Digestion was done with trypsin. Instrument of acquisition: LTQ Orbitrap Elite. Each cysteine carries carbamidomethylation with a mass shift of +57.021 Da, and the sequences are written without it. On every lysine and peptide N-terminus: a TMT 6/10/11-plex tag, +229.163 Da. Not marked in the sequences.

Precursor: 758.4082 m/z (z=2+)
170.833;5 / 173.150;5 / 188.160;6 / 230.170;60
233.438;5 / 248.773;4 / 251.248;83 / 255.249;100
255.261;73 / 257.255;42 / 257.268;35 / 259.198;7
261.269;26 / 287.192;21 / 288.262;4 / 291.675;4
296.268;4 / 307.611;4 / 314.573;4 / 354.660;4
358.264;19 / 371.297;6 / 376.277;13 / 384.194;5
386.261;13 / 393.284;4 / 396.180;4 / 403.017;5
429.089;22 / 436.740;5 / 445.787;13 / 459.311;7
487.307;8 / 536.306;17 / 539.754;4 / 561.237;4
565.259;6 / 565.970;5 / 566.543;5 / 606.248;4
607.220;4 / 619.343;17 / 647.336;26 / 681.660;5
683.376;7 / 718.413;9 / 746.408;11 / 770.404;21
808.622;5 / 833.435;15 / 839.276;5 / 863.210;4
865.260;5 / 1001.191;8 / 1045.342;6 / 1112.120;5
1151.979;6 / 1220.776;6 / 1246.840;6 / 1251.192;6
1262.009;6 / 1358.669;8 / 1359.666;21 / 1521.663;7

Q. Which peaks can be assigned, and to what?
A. y1 at 376.277, y2 at 536.306, y3 at 683.376, y4 at 770.404, b1 at 287.192, b2 at 386.261, b3 at 487.307, b4 at 647.336, b5 at 746.408, b6 at 833.435, a1 at 259.198, a2 at 358.264, a3 at 459.311, a4 at 619.343, a5 at 718.413, whole tag at 230.170

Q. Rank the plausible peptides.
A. GVTCVSFCK (prob. 0.99)

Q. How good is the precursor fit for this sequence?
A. The theoretical value, m/z 758.4068, yields a relative error of +1.8 ppm.

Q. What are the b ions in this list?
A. b1, b2, b3, b4, b5 and b6.

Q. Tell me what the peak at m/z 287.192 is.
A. For m/z 287.192, the assignment is b1: the first residue (G), charge 1+.

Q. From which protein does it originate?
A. WD40 repeat-containing protein SMU1 (A0A3Q2ECP1), residues 309 to 317.